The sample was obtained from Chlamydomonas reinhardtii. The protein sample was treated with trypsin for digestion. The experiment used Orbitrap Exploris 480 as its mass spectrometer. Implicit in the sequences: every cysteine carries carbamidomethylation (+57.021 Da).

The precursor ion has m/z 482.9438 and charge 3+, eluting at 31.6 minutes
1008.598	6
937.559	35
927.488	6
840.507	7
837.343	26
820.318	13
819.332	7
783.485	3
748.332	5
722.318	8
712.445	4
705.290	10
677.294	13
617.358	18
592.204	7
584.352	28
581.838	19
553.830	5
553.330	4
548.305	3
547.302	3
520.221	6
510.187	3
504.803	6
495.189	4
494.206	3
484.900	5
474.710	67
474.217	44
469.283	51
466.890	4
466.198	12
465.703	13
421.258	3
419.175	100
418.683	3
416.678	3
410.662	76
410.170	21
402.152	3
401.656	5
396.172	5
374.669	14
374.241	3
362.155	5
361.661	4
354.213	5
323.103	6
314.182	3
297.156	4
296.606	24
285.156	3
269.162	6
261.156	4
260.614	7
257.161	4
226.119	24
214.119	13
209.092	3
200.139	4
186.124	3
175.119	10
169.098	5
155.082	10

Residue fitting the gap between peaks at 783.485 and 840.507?
Taking the difference yields 57.022, in agreement with glycine (G), residue mass 57.021.

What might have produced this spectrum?
GGVAGPAPGAKPAQLR
Assignment confidence: very strong

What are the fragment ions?
175.119: y(1)+, 186.124: a(3)+, 214.119: b(3)+, 226.119: AGP internal, 257.161: a(4)+, 285.156: b(4)+, 297.156: PAQ internal, 354.213: PGAK internal, 469.283: y(9)++, 504.803: y(10)++, 553.330: y(11)++, 553.830: y(11)++ isotope, 581.838: y(12)++, 584.352: y(5)+, 617.358: y(13)++, 712.445: y(6)+, 783.485: y(7)+, 840.507: y(8)+, 937.559: y(9)+, 1008.598: y(10)+

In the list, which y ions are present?
y1, y5, y6, y7, y8, y9, y10, y11, y12 and y13.